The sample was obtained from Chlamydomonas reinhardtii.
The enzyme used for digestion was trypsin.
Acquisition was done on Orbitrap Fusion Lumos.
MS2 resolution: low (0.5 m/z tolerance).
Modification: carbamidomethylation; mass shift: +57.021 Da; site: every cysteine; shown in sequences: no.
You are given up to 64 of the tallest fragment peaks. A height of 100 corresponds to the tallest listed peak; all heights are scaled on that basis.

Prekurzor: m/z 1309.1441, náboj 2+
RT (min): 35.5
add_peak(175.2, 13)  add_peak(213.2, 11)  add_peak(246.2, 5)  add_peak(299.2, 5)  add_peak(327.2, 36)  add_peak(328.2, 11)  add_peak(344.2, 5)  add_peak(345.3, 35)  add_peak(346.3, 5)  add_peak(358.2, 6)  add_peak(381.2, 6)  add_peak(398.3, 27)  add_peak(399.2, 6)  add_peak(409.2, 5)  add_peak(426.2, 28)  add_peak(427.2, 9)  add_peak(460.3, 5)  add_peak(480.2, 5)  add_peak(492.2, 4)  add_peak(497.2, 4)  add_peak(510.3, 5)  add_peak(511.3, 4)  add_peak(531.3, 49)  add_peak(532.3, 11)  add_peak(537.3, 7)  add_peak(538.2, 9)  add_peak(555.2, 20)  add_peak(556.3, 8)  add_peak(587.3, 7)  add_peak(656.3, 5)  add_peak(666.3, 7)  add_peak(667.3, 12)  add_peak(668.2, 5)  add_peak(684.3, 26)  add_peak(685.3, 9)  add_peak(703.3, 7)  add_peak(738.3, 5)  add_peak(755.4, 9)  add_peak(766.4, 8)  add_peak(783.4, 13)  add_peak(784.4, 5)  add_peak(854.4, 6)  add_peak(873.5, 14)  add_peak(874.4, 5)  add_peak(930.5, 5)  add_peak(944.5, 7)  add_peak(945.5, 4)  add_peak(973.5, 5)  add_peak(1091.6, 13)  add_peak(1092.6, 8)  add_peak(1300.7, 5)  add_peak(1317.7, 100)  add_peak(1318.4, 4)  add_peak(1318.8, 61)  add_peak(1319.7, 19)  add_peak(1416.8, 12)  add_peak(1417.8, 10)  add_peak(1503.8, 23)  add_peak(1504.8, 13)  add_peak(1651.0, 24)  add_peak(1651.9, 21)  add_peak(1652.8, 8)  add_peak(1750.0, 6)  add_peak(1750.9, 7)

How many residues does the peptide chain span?
The peptide is 25 residues long.

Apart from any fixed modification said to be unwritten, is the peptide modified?
No reportable modification.

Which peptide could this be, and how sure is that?
AIPDNVEEVFSVPEFAGLGDADVAR
Assignment confidence: 0.99

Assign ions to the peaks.
| m/z | ion |
|---|---|
| 175.2 | y1 |
| 246.2 | y2 |
| 327.2 | y3-H2O |
| 345.3 | y3 |
| 460.3 | y4 |
| 511.3 | b5 |
| 531.3 | y5 |
| 532.3 | y5 13C |
| 703.3 | y7 |
| 873.5 | y9 |
| 874.4 | y9 13C |
| 944.5 | y10 |
| 945.5 | y10 13C |
| 1091.6 | y11 |
| 1092.6 | y11 13C |
| 1317.7 | y13 |
| 1416.8 | y14 |
| 1417.8 | y14 13C |
| 1503.8 | y15 |
| 1504.8 | y15 13C |
| 1651.0 | y16 |
| 1651.9 | y16 13C |
| 1750.0 | y17 |
| 1750.9 | y17 13C |

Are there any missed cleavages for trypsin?
Count: 0.